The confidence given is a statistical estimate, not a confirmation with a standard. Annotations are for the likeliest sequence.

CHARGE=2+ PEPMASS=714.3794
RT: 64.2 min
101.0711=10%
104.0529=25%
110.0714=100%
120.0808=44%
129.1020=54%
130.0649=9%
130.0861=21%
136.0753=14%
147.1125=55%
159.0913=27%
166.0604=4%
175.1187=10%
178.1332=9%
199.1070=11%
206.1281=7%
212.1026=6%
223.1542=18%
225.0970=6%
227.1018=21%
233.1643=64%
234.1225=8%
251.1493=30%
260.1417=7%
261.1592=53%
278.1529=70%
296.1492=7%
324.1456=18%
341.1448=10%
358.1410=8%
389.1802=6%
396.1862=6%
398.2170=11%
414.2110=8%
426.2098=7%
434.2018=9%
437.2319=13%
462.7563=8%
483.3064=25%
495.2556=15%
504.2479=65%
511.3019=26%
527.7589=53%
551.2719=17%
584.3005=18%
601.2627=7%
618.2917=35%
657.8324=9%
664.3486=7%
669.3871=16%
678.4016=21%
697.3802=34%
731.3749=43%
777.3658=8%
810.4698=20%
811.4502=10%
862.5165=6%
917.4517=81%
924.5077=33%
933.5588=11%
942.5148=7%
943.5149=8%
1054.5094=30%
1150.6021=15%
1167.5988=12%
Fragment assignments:
147.1125,y1
278.1529,y2
504.2479,y4
618.2917,y5
731.3749,y6
917.4517,y7
1054.5094,y8
527.7589,y8 2+
1167.5988,y9
584.3005,y9 2+
657.8324,y10 2+
261.1592,b2
511.3019,b4
697.3802,b5
810.4698,b6
924.5077,b7
462.7563,b7 2+
1150.6021,b9
129.1020,y1-H2O
130.0861,y1-NH3
260.1417,y2-H2O
389.1802,y3-H2O
601.2627,y5-NH3
233.1643,a2
483.3064,a4
669.3871,a5
199.1070,int(PE-CO)
212.1026,int(NP)
223.1542,int(LH-CO)
227.1018,int(PE)
251.1493,int(LH)
296.1492,int(HW-CO)
324.1456,int(HW)
341.1448,int(NPE)
358.1410,int(PEM)
398.2170,int(FLH)
414.2110,int(WIN)
437.2319,int(LHW)
551.2719,int(HWIN)
104.0529,imm. M
110.0714,imm. H
120.0808,imm. F
159.0913,imm. W
Match: LFLHWINPEMK (0.99)
Monoisotopic mass: 1426.7431 Da
Intensity explained: 87%
Bond coverage: 9 of 10
Protein match: Protein SPATA31F3 (SPATA31F3, A6NFA0)
Location: 261-271
Protein's organism: Homo sapiens
Precursor neutral mass: 1426.744 Da
Order not fixed by the main ion series: P8-E9

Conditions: The sample is from Homo sapiens. Experimental condition: material: ejaculated spermatozoa. Digestion enzyme: trypsin. The peptide ions were fragmented by HCD.